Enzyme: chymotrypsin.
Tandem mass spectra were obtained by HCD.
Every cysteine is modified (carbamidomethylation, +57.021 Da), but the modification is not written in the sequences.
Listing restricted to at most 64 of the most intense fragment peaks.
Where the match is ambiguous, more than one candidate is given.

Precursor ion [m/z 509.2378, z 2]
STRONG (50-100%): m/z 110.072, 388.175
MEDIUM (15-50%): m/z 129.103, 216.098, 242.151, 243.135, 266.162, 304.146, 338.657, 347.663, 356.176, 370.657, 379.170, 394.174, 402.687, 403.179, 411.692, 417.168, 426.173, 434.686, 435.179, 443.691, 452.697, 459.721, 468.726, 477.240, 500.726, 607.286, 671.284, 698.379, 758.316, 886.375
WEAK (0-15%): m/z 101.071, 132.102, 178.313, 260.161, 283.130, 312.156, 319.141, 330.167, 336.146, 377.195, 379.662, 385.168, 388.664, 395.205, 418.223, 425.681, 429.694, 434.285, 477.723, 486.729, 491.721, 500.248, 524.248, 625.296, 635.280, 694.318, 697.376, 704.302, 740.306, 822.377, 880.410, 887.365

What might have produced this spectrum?
1. HKEEM[Oxidation]SQL (almost certain, 99%)

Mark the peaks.
- 101.071: imm Q
- 110.072: imm H
- 132.102: y1
- 242.151: y2-H2O
- 243.135: y2-NH3
- 260.161: y2
- 266.162: b2
- 330.167: y3-NH3
- 336.146: b5++
- 370.657: b6-H2O++
- 377.195: b3-H2O
- 379.662: b6++
- 395.205: b3
- 434.686: b7-H2O++
- 435.179: b7-NH3++
- 443.691: b7++
- 477.240: precursor-CH4SO++
- 500.726: precursor-NH3++
- 524.248: b4
- 607.286: b5-CH4SO
- 671.284: b5
- 694.318: b6-CH4SO
- 740.306: b6-H2O
- 758.316: b6
- 822.377: b7-CH4SO
- 880.410: y7
- 886.375: b7